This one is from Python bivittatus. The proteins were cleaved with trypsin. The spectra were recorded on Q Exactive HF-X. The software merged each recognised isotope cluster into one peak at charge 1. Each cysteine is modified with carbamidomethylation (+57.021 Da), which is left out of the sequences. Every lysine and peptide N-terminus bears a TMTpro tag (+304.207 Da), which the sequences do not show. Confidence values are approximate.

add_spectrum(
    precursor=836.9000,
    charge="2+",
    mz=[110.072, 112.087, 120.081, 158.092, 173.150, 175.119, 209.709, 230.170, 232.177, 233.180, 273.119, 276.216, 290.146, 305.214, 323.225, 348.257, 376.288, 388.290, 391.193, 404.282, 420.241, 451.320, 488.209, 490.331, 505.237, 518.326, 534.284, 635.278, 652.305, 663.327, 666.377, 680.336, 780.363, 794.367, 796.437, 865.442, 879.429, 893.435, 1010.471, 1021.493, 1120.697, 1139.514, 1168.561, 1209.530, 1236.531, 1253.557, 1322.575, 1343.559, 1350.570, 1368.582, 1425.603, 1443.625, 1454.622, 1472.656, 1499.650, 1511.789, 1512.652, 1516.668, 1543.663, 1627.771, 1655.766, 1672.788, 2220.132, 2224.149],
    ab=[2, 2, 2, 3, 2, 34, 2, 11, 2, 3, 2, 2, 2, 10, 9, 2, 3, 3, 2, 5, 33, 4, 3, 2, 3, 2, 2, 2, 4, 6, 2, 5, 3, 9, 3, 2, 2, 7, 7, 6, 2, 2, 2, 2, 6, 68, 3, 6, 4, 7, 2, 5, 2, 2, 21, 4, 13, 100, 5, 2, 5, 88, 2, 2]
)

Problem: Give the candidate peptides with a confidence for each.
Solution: N(deam)NEMVQFNTDR, 99%

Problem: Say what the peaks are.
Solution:
1672.788 precursor
1253.557 y10
175.119 y1
420.241 b1
305.214 intact tag
794.367 b4
1010.471 y8
893.435 b5
1236.531 y10-NH3
1021.493 b6
663.327 b3
652.305 y5
780.363 y6
505.237 y4
488.209 y4-NH3
158.092 y1-NH3
1139.514 y9
635.278 y5-NH3
879.429 y7
112.087 immonium R-NH3
534.284 b2
1168.561 b7
865.442 a5
391.193 y3
290.146 y2
120.081 immonium F
273.119 y2-NH3

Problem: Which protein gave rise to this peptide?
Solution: Myotilin isoform X1 (MYOT, A0A9F2NW81), residues 404 to 414.

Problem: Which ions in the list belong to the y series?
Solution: y1, y2, y3, y4, y5, y6, y7, y8, y9 and y10.

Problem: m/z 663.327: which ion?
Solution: The ion observed at m/z 663.327 is b3. It represents the first 3 residues (NNE), charge 1+.

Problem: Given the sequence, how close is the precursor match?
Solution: The error is +0.4 ppm, given a calculated m/z of 836.8996.